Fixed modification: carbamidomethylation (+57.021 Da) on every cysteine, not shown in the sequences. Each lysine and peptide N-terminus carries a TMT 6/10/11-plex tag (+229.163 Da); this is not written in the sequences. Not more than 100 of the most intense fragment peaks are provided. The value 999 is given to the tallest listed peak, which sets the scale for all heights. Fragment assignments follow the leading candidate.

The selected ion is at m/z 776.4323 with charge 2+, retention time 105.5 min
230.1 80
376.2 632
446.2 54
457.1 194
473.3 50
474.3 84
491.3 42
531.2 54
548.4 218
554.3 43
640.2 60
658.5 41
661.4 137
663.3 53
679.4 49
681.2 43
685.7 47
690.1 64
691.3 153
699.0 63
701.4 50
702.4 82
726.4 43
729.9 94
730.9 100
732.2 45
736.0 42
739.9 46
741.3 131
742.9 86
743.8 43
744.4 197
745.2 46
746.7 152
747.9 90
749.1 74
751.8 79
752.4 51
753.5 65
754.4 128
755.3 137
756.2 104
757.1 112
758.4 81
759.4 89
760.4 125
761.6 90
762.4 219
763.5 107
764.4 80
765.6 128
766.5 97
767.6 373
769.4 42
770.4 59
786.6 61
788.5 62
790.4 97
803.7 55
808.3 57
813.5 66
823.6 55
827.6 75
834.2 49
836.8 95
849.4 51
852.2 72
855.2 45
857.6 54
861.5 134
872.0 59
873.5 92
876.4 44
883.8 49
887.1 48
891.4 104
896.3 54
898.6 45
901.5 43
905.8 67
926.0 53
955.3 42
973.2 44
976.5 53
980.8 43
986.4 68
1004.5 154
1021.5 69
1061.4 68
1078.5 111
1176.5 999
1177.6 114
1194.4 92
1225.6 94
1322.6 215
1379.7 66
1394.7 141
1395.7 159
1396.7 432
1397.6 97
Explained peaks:
y1	376.2
y2	491.3
y3	548.4
y4	661.4
y5	762.4
y6	861.5
y7	1021.5
y8	1078.5
y9	1225.6
b2	474.3
b4	691.3
b5	790.4
b6	891.4
b7	1004.5
b9	1176.5
y2-H2O	473.3
y5-H2O	744.4
b7-H2O	986.4
a2	446.2
a4	663.3
a7	976.5
p-H2O 2+	767.6
y5 iso1	763.5
b9 iso1	1177.6
Match: PFGCVTLGDK
Reliability: 99%
Molecular formula: C64[13C]8H116N14[15N]2O19S
Mass error: -2.1 ppm
Share of listed intensity explained: 42%
Backbone bonds with an ion: 9 of 9
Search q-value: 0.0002
Protein: CaM kinase-like vesicle-associated protein (CAMKV, Q8NCB2)

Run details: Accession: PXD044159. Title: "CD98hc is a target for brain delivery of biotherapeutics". The sample under study is from Homo sapiens. Proteins were cut into peptides with trypsin. MS/MS on Orbitrap Fusion, fragmentation by CID. MS2 resolution: low (0.5 m/z tolerance).